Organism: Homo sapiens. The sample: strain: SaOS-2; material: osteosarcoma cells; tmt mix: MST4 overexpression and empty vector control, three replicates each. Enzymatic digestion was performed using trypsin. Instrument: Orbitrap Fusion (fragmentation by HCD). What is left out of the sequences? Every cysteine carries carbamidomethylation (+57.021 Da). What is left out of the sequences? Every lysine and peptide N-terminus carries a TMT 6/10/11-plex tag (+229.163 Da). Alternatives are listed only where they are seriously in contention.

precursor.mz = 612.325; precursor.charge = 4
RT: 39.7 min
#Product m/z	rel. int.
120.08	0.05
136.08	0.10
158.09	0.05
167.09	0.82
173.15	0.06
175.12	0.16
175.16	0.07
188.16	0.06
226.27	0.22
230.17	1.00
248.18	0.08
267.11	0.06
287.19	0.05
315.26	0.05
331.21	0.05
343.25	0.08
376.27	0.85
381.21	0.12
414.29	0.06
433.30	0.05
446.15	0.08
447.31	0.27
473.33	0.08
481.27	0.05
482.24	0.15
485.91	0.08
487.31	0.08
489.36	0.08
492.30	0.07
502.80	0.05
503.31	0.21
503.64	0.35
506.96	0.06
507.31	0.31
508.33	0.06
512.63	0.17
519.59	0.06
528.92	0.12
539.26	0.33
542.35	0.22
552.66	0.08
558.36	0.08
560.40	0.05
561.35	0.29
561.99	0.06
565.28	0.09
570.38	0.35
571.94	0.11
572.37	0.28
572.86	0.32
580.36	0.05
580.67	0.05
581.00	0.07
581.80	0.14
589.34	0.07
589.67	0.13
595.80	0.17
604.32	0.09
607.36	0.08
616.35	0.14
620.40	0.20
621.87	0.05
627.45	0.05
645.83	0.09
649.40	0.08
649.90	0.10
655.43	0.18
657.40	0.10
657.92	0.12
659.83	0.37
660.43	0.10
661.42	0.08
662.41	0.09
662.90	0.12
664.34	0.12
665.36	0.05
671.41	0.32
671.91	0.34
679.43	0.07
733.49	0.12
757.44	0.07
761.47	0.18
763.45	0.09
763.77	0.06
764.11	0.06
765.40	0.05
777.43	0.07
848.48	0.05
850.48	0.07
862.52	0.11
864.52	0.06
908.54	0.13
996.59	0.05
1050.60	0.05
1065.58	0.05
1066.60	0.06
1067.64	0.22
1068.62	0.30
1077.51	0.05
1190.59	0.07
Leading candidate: RPYDSDNLQHEELLMK
Assignment confidence: 99%
Alternative assignments: none
PTMs: only the fixed ones | Calculated mass: 2445.2728 Da | Matched intensity: 30% | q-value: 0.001 | Protein's organism: Homo sapiens | Neutral mass: 2445.271 Da | Residues the ladder does not order: R1-D4, S5-D6
Fragment ions:
376.27  y1
507.31  y2
620.40  y3
733.49  y4
862.52  y5
381.21  b4(2+)
482.24  b6(2+)
1077.51  b7
539.26  b7(2+)
1190.59  b8
595.80  b8(2+)
659.83  b9(2+)
485.91  b10(3+)
528.92  b11(3+)
571.94  b12(3+)
136.08  imm(Y)
230.17  intact tag